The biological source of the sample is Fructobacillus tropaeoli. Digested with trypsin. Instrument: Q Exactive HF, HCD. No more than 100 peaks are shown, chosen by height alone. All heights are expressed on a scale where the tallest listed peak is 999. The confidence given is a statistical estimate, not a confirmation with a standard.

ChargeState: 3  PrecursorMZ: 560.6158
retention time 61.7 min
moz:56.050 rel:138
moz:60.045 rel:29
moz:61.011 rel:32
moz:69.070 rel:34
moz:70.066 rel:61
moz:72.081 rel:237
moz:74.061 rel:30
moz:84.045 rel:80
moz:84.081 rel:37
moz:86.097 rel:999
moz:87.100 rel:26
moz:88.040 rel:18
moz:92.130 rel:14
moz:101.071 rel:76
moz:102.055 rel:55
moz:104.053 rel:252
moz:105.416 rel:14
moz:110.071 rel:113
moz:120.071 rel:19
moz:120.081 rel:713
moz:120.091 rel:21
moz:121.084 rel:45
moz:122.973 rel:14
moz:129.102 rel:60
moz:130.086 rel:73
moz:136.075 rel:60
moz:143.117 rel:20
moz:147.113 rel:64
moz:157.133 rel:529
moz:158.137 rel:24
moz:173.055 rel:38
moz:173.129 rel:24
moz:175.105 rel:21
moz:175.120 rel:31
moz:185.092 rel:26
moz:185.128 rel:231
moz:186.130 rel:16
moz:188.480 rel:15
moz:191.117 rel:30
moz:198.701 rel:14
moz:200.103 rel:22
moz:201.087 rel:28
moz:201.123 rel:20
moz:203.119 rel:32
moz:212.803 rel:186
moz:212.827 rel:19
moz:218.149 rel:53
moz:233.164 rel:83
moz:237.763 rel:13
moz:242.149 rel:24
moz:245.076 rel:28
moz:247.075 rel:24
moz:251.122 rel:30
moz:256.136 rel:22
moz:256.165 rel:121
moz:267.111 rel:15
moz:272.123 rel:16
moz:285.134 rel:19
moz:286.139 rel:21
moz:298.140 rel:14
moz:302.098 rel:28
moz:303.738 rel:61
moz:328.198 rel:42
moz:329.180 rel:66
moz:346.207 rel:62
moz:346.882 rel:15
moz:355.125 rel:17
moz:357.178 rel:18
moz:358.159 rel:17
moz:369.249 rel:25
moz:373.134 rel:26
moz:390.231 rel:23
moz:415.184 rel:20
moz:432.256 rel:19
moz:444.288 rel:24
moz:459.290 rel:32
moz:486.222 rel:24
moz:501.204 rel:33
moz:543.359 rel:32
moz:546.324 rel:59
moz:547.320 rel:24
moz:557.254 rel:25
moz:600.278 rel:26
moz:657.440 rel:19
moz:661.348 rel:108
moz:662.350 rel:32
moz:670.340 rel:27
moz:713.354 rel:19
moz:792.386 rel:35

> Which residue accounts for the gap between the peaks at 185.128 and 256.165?
Between the peaks lies a gap of 71.037, matching alanine (A), for which the residue mass is 71.037.

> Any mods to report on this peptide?
No reportable modification.

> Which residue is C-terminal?
It is lysine (K).

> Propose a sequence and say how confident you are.
  AIAIGDEAFMDSIQAK (confidence 0.99)

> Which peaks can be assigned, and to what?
{"60.045": "immonium S", "74.061": "y1++", "84.045": "immonium E-H2O", "84.081": "immonium K-NH3", "86.097": "immonium L/I", "87.100": "immonium L/I isotope", "88.040": "immonium D", "101.071": "immonium Q", "102.055": "immonium E", "104.053": "immonium M", "120.081": "immonium F", "121.084": "immonium F isotope", "129.102": "y1-H2O", "130.086": "y1-NH3", "147.113": "y1", "157.133": "a2", "158.137": "a2 isotope", "173.055": "int GD", "185.128": "b2", "186.130": "b2 isotope", "200.103": "int QA", "201.087": "int EA", "201.123": "y2-NH3", "218.149": "y2", "242.149": "int IQ", "245.076": "int DE", "247.075": "int MD", "256.165": "b3", "286.139": "int IGD", "302.098": "int GDE", "328.198": "y3-H2O", "329.180": "y3-NH3", "346.207": "y3", "357.178": "int AIGD", "369.249": "b4", "373.134": "int GDEA", "415.184": "int IGDE", "459.290": "y4", "546.324": "y5", "661.348": "y6", "662.350": "y6 isotope", "670.340": "b7", "792.386": "y7"}